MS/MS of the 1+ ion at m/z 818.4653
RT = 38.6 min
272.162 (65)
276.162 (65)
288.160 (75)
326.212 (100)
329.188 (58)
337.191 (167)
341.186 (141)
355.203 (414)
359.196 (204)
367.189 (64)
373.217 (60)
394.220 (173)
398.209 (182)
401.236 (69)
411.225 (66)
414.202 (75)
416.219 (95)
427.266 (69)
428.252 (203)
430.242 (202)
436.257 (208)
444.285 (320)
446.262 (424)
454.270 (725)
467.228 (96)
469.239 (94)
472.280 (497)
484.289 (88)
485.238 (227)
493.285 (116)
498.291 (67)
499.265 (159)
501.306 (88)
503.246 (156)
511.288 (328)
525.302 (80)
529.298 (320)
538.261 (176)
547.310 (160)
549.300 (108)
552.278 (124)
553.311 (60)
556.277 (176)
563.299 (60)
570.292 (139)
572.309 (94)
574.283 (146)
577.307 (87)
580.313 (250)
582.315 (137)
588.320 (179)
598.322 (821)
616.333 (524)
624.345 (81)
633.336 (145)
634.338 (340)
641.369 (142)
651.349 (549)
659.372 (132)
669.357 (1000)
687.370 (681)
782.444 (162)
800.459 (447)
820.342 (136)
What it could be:
#1 ALSTVGSAI (0.90)
Modifications: none; Elemental formula: C35H63N9O13; Monoisotopic mass: 817.4545 Da; Precursor mass error: +4.3 ppm; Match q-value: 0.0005; Source protein: Tumor protein D54 (TPD52L2, O43399); Species: Homo sapiens
Assignments: 272.162 is b3, 288.160 is int(STV), 329.188 is y4-H2O, 355.203 is b4-H2O, 401.236 is int(LSTV), 428.252 is y5-H2O, 444.285 is a5, 446.262 is y5, 454.270 is b5-H2O, 472.280 is b5, 501.306 is a6, 511.288 is b6-H2O, 529.298 is b6, 547.310 is y6, 598.322 is b7-H2O, 616.333 is b7, 634.338 is y7, 659.372 is a8, 669.357 is b8-H2O, 687.370 is b8, 800.459 is precursor-H2O

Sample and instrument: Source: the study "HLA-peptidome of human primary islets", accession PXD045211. The sample was obtained from Homo sapiens. Sample conditions: material: pancreatic islets; clinical group: non-diabetic donor; treatment: none (untreated); extract: HLA class I-bound peptides (W6/32 immunoprecipitation). Digestion: none; peptides measured without protease treatment. Acquired on timsTOF SCP.